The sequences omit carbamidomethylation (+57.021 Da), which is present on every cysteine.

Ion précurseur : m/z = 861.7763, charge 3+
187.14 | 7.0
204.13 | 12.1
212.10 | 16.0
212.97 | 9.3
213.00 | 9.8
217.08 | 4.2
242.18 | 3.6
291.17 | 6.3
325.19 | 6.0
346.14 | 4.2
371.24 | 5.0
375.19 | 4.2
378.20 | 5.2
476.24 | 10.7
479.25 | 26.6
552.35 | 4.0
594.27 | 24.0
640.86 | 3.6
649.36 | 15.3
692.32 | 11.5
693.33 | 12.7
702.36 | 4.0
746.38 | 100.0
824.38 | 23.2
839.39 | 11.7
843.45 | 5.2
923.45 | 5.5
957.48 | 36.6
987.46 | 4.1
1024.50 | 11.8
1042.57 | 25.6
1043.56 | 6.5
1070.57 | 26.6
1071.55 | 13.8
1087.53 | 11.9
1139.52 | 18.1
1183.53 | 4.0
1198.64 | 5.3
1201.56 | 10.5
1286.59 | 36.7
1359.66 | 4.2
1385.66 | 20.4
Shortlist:
#1 TIRYPDPNIKVFDTVMVDTSSGK [0.99]
Error: +0.8 ppm; Precursor neutral mass: 2582.307 Da
Labelled peaks:
204.13,y2
291.17,y3
378.20,y4
479.25,y5
594.27,y6
693.33,y7
824.38,y8
923.45,y9
1024.50,y10
1139.52,y11
1286.59,y12
1385.66,y13
371.24,b3
746.38,b6
843.45,b7
957.48,b8
1070.57,b9
1198.64,b10
649.36,b11++
640.86,b11-NH3++
187.14,a2
212.10,internal PN
217.08,internal DT
242.18,internal IK
325.19,internal PNI
346.14,internal MVD
552.35,internal PNIKV

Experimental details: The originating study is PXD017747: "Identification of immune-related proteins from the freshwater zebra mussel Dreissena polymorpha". Material from Dreissena polymorpha was analysed. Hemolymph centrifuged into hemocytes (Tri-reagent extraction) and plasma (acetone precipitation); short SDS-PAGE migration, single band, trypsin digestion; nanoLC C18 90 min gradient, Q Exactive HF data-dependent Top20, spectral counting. Digestion protease: trypsin. Acquired on Q Exactive HF.